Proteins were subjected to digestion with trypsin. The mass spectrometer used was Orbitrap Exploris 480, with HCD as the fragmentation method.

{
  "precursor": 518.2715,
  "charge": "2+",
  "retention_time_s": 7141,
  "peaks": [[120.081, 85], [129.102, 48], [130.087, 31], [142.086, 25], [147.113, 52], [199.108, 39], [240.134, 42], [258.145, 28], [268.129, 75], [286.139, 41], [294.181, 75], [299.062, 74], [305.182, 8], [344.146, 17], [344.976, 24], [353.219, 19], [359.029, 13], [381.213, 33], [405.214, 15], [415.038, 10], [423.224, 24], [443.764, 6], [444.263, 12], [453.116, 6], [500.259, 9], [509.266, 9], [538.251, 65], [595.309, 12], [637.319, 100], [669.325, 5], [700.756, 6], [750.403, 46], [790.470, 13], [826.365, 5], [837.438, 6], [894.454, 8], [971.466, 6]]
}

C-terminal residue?
Lysine, i.e. K.

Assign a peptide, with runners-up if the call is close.
  (+27.99)-LGSLVDEFK [0.90]

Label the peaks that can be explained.
immonium F 120.08; y(1)-H2O 129.10; y(1)-NH3 130.09; b(1) 142.09; y(1) 147.11; b(2) 199.11; a(3) 258.15; b(3)-H2O 268.13; b(3) 286.14; y(2) 294.18; int VDE 344.15; b(4)-H2O 381.21; y(3)-H2O 405.21; y(3) 423.22; precursor-H2O++ 509.27; y(4) 538.25; b(6)-H2O 595.31; y(5) 637.32; y(6) 750.40; y(7) 837.44; y(8) 894.45

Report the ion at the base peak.
m/z 637.319: y(5), the last 5 residues (VDEFK), charge 1+.

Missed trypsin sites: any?
Missed sites: 0.